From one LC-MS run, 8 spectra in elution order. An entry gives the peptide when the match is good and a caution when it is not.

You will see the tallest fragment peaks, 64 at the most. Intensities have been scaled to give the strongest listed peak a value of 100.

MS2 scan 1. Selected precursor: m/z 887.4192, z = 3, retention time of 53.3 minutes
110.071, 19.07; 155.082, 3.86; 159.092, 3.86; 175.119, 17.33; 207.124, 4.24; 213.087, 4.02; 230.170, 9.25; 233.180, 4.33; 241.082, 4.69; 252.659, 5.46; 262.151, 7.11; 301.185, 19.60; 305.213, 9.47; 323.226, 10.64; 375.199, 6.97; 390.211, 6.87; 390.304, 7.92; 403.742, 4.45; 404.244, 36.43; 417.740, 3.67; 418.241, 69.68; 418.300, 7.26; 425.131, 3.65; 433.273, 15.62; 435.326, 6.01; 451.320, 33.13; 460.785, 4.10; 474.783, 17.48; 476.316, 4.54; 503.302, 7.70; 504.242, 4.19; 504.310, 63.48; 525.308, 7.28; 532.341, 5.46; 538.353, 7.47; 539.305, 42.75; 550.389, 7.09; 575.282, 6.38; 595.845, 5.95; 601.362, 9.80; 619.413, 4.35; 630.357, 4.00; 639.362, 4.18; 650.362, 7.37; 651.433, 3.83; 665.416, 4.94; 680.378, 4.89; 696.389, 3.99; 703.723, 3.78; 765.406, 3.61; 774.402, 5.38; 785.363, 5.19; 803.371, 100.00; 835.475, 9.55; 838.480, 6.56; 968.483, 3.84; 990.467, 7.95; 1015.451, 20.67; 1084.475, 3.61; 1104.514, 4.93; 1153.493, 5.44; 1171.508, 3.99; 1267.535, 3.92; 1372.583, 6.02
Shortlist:
1. (+304.21)-QAPPHIELSNSS(+79.97)PDPMAEAER [highly likely]
2. (+304.21)-QAPPHIELSNS(+79.97)SPDPMAEAER [less likely]
These differ only in where the modification sits.
Formula: C103[13C]7H176N29[15N]2O41PS | Observed mass: 2659.236 Da | Order not fixed by the main ion series: P4-H5, S11-S12, P13-D14, P15-M16, A19-E20
Assignments, assuming the first: 110.071: imm(H); 175.119: y(1); 213.087: int. PD; 305.213: tag ion; 375.199: y(3); 418.241: b(5)^2; 433.273: b(1); 474.783: b(6)^2; 476.316: a(2); 504.242: y(4); 504.310: b(2); 539.305: b(7)^2; 575.282: y(5); 595.845: b(8)^2; 601.362: b(3); 630.357: b(9)-H2O^2; 639.362: b(9)^2; 696.389: b(10)^2; 785.363: y(7)-H2O; 803.371: y(7); 835.475: b(5); 1015.451: y(9); 1084.475: y(10)-H3PO4; 1171.508: y(11)-H3PO4; 1372.583: y(13)-H3PO4

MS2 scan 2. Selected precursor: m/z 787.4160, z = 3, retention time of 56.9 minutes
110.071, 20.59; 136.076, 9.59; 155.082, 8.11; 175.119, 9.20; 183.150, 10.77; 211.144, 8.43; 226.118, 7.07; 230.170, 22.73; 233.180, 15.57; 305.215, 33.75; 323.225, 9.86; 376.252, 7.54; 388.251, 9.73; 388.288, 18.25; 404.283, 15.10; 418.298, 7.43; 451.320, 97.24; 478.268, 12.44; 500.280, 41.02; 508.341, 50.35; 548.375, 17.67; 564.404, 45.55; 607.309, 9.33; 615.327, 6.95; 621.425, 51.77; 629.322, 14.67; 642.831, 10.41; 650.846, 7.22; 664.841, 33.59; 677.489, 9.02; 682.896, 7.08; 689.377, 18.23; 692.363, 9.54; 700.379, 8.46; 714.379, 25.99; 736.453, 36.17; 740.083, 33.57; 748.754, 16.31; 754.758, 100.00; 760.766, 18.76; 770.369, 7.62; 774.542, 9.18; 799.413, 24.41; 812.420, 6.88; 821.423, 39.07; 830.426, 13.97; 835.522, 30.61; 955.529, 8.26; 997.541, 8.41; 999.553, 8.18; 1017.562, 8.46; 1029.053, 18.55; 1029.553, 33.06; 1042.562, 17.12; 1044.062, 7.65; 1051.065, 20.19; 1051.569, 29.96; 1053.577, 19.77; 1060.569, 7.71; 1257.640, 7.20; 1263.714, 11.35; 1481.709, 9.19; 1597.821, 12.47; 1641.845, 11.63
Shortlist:
1. (+304.21)-VTS(+79.97)RGPDEEAVVDLGK(+304.21) [more likely than not]
2. (+304.21)-VT(+79.97)SRGPDEEAVVDLGK(+304.21) [less likely]
These differ only in where the modification sits.
Observed mass: 2359.226 Da
Assignments, assuming the first: 155.082: int. GP; 305.215: tag ion; 404.283: b(1); 451.320: y(1); 500.280: b(7)-H3PO4^2; 508.341: y(2); 621.425: y(3); 629.322: b(9)-H3PO4^2; 664.841: b(10)-H3PO4^2; 714.379: b(11)-H3PO4^2; 736.453: y(4); 754.758: p-H3PO4^3; 821.423: b(13)-H3PO4^2; 835.522: y(5); 999.553: b(7)-H3PO4; 1257.640: b(9)-H3PO4; 1263.714: y(9); 1641.845: b(13)-H3PO4

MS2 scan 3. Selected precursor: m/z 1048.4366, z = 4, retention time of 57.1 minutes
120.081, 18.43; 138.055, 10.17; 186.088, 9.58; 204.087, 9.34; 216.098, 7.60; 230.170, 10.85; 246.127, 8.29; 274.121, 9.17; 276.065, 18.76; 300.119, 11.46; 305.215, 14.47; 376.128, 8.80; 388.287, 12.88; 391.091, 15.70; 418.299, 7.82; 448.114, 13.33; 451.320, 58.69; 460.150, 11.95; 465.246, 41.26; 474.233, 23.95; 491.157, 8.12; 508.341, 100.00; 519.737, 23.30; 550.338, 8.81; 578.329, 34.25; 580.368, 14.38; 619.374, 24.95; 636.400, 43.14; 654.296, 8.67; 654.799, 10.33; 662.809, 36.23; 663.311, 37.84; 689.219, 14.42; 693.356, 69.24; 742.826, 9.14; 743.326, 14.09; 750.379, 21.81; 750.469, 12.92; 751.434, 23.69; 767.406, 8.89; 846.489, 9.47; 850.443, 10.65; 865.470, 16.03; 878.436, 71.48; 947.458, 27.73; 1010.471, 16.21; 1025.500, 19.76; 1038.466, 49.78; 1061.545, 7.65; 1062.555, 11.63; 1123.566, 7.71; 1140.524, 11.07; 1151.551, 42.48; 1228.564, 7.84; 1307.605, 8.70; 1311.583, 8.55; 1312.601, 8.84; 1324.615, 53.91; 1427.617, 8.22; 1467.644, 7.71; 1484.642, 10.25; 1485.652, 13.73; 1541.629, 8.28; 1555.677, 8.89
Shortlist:
1. (+304.21)-C(+57.02)IDGQC(+57.02)IC(+57.02)DDGFTGEDC(+57.02)SQLAC(+57.02)PSDC(+57.02)NDQGK(+304.21) [almost certain]
Formula: C153[13C]14H262N44[15N]4O65S6 | Observed mass: 4189.717 Da | Order not fixed by the main ion series: G11-L20, P23-S24
Assignments: 120.081: imm(F); 186.088: int. GQ; 216.098: int. SQ; 246.127: int. C(+57.02)I-CO; 274.121: int. C(+57.02)I; 276.065: int. C(+57.02)D; 300.119: int. PSD; 305.215: tag ion; 376.128: int. C(+57.02)SQ; 391.091: int. C(+57.02)DD; 448.114: int. C(+57.02)DDG; 451.320: y(1); 460.150: int. C(+57.02)PSD; 465.246: b(1); 491.157: int. DC(+57.02)SQ; 508.341: y(2); 550.338: a(2); 578.329: b(2); 619.374: y(3)-NH3; 636.400: y(3); 654.296: y(9)-NH3^2; 654.799: y(9)-NH3^2 isotope; 662.809: y(9)^2; 663.311: y(9)^2 isotope; 689.219: int. PSDC(+57.02)ND; 693.356: b(3); 742.826: y(10)^2; 743.326: y(10)^2 isotope; 750.379: b(4); 751.434: y(4); 850.443: a(5); 865.470: y(5); 878.436: b(5); 1010.471: a(6); 1025.500: y(6); 1038.466: b(6); 1140.524: y(7); 1151.551: b(7); 1311.583: b(8); 1324.615: y(9); 1484.642: y(10); 1485.652: y(10) isotope; 1541.629: b(10); 1555.677: y(11)

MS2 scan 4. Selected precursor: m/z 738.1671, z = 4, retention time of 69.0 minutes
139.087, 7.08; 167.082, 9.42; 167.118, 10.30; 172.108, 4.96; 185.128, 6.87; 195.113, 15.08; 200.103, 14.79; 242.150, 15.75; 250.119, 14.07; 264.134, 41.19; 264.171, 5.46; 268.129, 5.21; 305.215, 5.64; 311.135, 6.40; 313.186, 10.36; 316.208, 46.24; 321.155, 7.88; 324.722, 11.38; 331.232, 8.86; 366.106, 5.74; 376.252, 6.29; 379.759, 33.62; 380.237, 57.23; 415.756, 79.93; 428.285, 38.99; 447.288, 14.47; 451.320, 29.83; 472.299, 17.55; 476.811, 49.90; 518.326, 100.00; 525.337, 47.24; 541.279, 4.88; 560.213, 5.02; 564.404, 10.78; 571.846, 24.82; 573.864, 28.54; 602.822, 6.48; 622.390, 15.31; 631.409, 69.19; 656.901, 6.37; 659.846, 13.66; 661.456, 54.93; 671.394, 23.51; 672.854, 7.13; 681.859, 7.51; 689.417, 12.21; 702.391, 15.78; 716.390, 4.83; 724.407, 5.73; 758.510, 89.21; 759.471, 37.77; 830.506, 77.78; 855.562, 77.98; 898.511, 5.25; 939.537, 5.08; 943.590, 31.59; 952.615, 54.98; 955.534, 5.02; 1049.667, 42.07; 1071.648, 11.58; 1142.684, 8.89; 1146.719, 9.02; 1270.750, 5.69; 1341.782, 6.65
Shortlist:
1. (+304.21)-AAALQALQAQAPTS(+79.97)PPPPPPPLK(+304.21) [highly likely]
2. (+304.21)-AAALQALQAQAPT(+79.97)SPPPPPPPLK(+304.21) [less likely]
These differ only in where the modification sits.
Formula: C120[13C]14H220N29[15N]4O38P | Observed mass: 2948.639 Da | Order not fixed by the main ion series: P12-S14
Assignments, assuming the first: 167.118: int. PP-CO; 172.108: int. QA-CO; 185.128: int. AL; 195.113: int. PP; 200.103: int. QA; 242.150: int. LQ; 305.215: tag ion; 313.186: int. ALQ; 331.232: y(3)^2; 366.106: int. PTS(+79.97); 376.252: b(1); 379.759: y(4)^2; 428.285: y(5)^2; 447.288: b(2); 451.320: y(1); 476.811: y(6)^2; 518.326: b(3); 525.337: y(7)^2; 560.213: int. PTS(+79.97)PP; 564.404: y(2); 573.864: y(8)^2; 622.390: y(9)^2; 631.409: b(4); 656.901: y(10)-H3PO4^2; 661.456: y(3); 758.510: y(4); 759.471: b(5); 830.506: b(6); 855.562: y(5); 943.590: b(7); 952.615: y(6); 1049.667: y(7); 1071.648: b(8); 1142.684: b(9); 1146.719: y(8); 1270.750: b(10); 1341.782: b(11)

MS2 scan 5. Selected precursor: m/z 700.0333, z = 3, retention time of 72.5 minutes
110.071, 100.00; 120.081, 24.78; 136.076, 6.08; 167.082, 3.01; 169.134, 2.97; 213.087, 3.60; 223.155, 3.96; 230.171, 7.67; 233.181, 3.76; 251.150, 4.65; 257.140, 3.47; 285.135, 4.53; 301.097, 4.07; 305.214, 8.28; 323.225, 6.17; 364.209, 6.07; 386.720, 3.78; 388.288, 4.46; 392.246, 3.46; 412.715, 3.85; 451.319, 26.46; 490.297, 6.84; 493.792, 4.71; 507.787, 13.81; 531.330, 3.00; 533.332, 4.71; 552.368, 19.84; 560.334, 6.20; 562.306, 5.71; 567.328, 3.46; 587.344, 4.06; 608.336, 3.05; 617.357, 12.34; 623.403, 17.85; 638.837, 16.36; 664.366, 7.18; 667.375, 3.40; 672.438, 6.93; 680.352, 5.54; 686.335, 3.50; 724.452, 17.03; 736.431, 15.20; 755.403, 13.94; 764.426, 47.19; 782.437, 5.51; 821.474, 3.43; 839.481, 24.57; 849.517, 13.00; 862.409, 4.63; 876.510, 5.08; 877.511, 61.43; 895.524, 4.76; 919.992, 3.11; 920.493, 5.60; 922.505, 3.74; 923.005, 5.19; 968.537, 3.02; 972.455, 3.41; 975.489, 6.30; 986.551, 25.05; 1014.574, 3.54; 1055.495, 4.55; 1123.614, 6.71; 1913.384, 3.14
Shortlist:
1. (+304.21)-SVS(+79.97)GFLHFDTATK(+304.21) [almost certain]
Formula: C80[13C]14H147N18[15N]4O29P | Observed mass: 2097.078 Da | Order not fixed by the main ion series: V2-F5
Assignments: 110.071: imm(H); 120.081: imm(F); 223.155: int. LH-CO; 251.150: int. LH; 257.140: int. HF-CO; 285.135: int. HF; 305.214: tag ion; 392.246: b(1); 451.319: y(1); 507.787: b(7)-H3PO4^2; 552.368: y(2); 560.334: b(3)-H3PO4; 562.306: y(7)^2; 617.357: b(4)-H3PO4; 623.403: y(3); 638.837: b(9)-H3PO4^2; 667.375: p-H3PO4^3; 724.452: y(4); 755.403: y(11)-H3PO4^2; 764.426: b(5)-H3PO4; 821.474: y(5)-H2O; 839.481: y(5); 862.409: b(5); 877.511: b(6)-H3PO4; 968.537: y(6)-H2O; 975.489: b(6); 986.551: y(6); 1014.574: b(7)-H3PO4; 1123.614: y(7)

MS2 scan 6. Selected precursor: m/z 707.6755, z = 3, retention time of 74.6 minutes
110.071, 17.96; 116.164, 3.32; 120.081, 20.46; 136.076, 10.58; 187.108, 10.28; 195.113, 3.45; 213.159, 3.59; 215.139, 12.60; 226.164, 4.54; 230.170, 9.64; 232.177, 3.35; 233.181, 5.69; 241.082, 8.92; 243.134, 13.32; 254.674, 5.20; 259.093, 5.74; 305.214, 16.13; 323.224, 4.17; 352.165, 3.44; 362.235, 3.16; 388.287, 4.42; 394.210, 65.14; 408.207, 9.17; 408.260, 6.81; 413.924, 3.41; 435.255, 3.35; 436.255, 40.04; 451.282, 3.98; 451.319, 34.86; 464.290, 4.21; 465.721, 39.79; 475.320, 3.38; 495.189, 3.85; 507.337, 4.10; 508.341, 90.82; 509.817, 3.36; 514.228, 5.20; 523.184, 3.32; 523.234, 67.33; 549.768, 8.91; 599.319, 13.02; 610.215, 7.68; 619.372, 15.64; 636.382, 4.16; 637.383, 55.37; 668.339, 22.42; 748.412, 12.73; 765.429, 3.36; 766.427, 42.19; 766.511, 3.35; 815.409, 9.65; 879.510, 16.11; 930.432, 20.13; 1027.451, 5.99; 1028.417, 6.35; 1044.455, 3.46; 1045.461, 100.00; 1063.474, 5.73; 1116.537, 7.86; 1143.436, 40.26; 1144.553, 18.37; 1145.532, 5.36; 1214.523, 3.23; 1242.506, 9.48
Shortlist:
1. (+304.21)-MYS(+79.97)FDDVLEEGK(+304.21) [almost certain]
Formula: C79[13C]14H144N15[15N]4O32PS | Observed mass: 2120.005 Da | Order not fixed by the main ion series: S3-D5
Assignments: 120.081: imm(F); 136.076: imm(Y); 213.159: int. VL; 215.139: int. LE-CO; 226.164: y(1)^2; 241.082: int. EE-H2O; 243.134: int. LE; 254.674: y(2)^2; 259.093: int. EE; 305.214: tag ion; 408.260: a(1); 436.255: b(1); 451.319: y(1); 508.341: y(2); 599.319: b(2); 619.372: y(3)-H2O; 637.383: y(3); 668.339: b(3)-H3PO4; 748.412: y(4)-H2O; 766.427: y(4); 815.409: b(4)-H3PO4; 879.510: y(5); 930.432: b(5)-H3PO4; 1028.417: b(5); 1045.461: b(6)-H3PO4; 1143.436: b(6); 1242.506: b(7)

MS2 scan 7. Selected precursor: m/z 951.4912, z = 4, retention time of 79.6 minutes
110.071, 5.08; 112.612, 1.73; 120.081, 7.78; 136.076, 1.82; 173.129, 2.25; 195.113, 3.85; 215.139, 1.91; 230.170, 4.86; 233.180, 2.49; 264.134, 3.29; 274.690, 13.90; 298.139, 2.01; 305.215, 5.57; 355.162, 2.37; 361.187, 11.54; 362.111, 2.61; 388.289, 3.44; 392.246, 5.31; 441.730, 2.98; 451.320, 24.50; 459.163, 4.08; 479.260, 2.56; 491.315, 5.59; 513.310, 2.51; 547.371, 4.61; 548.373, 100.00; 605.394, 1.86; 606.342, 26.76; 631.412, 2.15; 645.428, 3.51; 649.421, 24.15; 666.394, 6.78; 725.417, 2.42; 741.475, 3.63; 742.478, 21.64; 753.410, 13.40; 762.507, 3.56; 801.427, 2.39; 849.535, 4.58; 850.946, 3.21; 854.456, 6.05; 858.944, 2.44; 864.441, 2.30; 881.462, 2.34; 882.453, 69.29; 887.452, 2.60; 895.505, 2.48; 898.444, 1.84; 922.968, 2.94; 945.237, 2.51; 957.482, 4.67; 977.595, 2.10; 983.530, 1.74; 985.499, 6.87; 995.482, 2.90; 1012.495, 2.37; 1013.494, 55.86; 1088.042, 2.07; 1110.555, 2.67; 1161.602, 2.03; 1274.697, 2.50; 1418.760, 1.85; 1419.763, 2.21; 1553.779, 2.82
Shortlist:
1. (+304.21)-SVDFEMPPPS(+79.97)PPLNLHELSGPAEGASLTPK(+304.21) [more likely than not]
2. (+304.21)-SVDFEMPPPSPPLNLHELS(+79.97)GPAEGASLTPK(+304.21) [less likely]
These differ only in where the modification sits.
Observed mass: 3801.936 Da
Assignments, assuming the first: 110.071: imm(H); 120.081: imm(F); 195.113: int. PP; 215.139: int. LT; 274.690: y(2)^2; 298.139: int. PAE; 305.215: tag ion; 355.162: int. GPAE; 362.111: int. PPS(+79.97); 392.246: b(1); 451.320: y(1); 459.163: int. PPPS(+79.97); 491.315: b(2); 548.373: y(2); 606.342: b(3); 631.412: y(3)-H2O; 649.421: y(3); 725.417: a(4); 753.410: b(4); 762.507: y(4); 849.535: y(5); 854.456: a(5); 864.441: b(5)-H2O; 882.453: b(5); 977.595: y(7); 985.499: a(6); 995.482: b(6)-H2O; 1013.494: b(6); 1110.555: b(7)

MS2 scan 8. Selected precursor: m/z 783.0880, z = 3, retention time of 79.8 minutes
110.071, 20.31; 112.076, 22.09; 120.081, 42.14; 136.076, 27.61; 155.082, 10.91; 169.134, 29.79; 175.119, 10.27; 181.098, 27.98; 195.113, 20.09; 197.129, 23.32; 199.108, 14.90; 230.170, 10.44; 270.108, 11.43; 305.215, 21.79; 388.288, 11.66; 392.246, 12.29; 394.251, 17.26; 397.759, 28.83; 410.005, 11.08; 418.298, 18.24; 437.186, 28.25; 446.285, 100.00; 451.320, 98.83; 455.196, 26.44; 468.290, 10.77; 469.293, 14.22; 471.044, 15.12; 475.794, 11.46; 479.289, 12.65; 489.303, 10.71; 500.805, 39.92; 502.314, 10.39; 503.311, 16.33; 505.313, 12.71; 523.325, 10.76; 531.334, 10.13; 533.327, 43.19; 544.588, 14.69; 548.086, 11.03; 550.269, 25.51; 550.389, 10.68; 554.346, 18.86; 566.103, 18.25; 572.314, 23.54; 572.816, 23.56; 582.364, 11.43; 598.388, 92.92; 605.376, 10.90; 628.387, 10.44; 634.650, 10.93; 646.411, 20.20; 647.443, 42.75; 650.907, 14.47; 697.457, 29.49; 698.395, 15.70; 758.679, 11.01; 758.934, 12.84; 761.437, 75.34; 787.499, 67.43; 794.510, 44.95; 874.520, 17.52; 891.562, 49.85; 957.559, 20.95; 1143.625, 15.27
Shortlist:
1. (+304.21)-LDLDLT(+79.97)ADSQPPVFK(+304.21) [almost certain]
Formula: C91[13C]14H170N19[15N]4O34P | Observed mass: 2346.242 Da | Order not fixed by the main ion series: T6-Q10
Assignments: 120.081: imm(F); 169.134: int. PV-CO; 195.113: int. PP; 197.129: int. PV; 305.215: tag ion; 397.759: y(4)^2; 418.298: b(1); 446.285: y(5)^2; 451.320: y(1); 533.327: b(2); 598.388: y(2); 646.411: b(3); 697.457: y(3); 761.437: b(4); 794.510: y(4); 874.520: b(5); 891.562: y(5); 957.559: b(6)-H3PO4; 1143.625: b(8)-H3PO4

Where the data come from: The sample analysed here came from Homo sapiens. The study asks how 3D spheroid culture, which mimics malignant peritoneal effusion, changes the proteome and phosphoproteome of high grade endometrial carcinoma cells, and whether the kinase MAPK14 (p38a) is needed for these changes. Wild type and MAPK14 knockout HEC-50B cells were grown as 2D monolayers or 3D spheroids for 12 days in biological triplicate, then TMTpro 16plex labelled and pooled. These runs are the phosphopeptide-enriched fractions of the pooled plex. The sample: strain: HEC-50B; material: cells; time: 12 days culture; extract: phosphopeptides (Fe-NTA enrichment); mixed conditions: wild type and MAPK14 knockout, 2D monolayer and 3D spheroid; fraction: 1. Digested with trypsin. MS/MS on Orbitrap Exploris 480, fragmentation by HCD.